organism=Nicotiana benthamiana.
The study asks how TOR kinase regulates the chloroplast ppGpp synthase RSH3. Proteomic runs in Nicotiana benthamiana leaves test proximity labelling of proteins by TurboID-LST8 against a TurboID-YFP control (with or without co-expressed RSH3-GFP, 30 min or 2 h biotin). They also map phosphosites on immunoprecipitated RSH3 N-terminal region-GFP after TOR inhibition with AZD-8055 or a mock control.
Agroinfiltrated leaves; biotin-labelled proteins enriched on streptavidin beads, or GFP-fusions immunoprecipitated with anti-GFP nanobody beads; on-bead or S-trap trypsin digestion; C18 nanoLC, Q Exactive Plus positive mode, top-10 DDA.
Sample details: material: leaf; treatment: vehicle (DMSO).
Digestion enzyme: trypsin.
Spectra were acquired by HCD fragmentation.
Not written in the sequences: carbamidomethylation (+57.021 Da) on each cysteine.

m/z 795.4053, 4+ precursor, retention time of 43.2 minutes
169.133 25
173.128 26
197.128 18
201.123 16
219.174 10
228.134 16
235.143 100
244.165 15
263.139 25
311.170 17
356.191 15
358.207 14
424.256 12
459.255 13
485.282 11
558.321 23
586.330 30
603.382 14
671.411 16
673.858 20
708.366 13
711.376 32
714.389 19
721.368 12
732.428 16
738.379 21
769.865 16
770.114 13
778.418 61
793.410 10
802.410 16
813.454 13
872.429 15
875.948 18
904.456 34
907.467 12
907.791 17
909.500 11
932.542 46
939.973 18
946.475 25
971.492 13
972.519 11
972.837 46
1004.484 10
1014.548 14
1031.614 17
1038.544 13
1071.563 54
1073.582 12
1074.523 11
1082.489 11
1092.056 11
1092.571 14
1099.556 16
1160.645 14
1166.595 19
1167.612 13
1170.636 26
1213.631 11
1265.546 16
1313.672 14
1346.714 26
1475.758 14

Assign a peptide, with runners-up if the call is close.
{"YVPVNLKDIEEAGFQEGEEVSLESLKQK": 0.90}

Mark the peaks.
- internal-VP-CO, 169.133
- internal-SL-CO, 173.128
- internal-VP, 197.128
- internal-SL, 201.123
- internal-NL, 228.134
- a2, 235.143
- b2, 263.139
- internal-PVN, 311.170
- y6-NH3^2, 358.207
- internal-PVNL, 424.256
- b4, 459.255
- b10^2, 586.330
- y5, 603.382
- y12^2, 673.858
- y6, 732.428
- y13^2, 738.379
- y14-H2O^2, 793.410
- y14^2, 802.410
- y15^2, 875.948
- y16^2, 904.456
- y24^3, 907.467
- y8, 932.542
- y17^2, 939.973
- y26^3, 972.837
- y18^2, 1004.484
- y9, 1031.614
- b19^2, 1074.523
- y10, 1160.645
- y12, 1346.714
- y13, 1475.758

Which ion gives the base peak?
Ion: a2. m/z: 235.143. Corresponds to the first 2 residues (YV), charge 1+, minus CO.

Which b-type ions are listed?
b2, b4, b10 and b19.